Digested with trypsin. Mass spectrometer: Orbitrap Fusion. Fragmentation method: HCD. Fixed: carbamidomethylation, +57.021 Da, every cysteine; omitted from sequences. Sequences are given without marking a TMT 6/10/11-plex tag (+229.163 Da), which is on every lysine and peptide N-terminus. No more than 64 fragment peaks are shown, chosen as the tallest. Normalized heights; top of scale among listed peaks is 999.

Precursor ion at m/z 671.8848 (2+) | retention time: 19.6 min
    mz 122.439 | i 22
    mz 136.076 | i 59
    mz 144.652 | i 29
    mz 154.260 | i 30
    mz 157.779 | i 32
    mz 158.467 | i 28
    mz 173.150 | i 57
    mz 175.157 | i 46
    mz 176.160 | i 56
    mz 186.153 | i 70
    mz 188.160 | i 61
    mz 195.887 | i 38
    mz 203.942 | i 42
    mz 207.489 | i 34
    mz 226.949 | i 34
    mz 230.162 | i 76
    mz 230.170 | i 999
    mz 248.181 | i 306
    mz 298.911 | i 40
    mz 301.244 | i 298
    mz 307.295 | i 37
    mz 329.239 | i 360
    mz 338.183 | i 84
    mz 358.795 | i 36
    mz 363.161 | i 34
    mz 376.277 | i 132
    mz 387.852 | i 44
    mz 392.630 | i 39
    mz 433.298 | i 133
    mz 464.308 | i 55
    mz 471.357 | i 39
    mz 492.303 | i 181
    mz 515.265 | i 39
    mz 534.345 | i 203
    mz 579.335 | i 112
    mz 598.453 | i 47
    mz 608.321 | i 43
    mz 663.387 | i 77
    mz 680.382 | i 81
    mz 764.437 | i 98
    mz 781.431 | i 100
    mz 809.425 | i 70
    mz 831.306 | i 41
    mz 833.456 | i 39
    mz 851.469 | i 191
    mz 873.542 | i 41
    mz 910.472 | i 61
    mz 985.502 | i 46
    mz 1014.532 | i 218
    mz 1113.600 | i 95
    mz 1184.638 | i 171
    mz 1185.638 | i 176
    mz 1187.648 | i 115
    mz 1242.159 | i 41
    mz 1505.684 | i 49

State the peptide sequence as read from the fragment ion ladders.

The precursor at m/z 671.8848 with charge 2+ has a neutral mass of 1341.755 Da.

Beginning at water plus a proton (19.018), read the y ions from the C-terminus:
y1 376.277: +357.259 = K(+229.16)
y2 433.298: +57.021 = G
y3 534.345: +101.047 = T
y4 663.387: +129.042 = E
y5 764.437: +101.050 = T
y6 851.469: +87.032 = S
y7 1014.532: +163.063 = Y
Whole peptide (MH+) minus the last y ion: 328.23 = V with the terminal +229.16

b series, read from the N-terminus, starting from a proton (1.007):
b1 329.239: +328.232 = V with the terminal +229.16
b2 492.303: +163.064 = Y
b3 579.335: +87.032 = S
b4 680.382: +101.047 = T
b5 809.425: +129.043 = E
b6 910.472: +101.047 = T
Beyond the last b ion, up to the whole peptide (MH+, less water): 414.28 = perhaps G + K(+229.16) (order unknown)

We match the spectrum to VYSTETGK, calculated mass 1341.755 Da.

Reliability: confident, 99%
Fragment annotation: cleaved tag at 230.170, b1 at 329.239, a1 at 301.244, y7 at 1014.532, y3 at 534.345, y6 at 851.469, b2 at 492.303, y2 at 433.298, y1 at 376.277, b3 at 579.335, a5 at 781.431, y5 at 764.437, b4 at 680.382, y4 at 663.387, b5 at 809.425, b6 at 910.472, immonium Y at 136.076, a2 at 464.308, y6-H2O at 833.456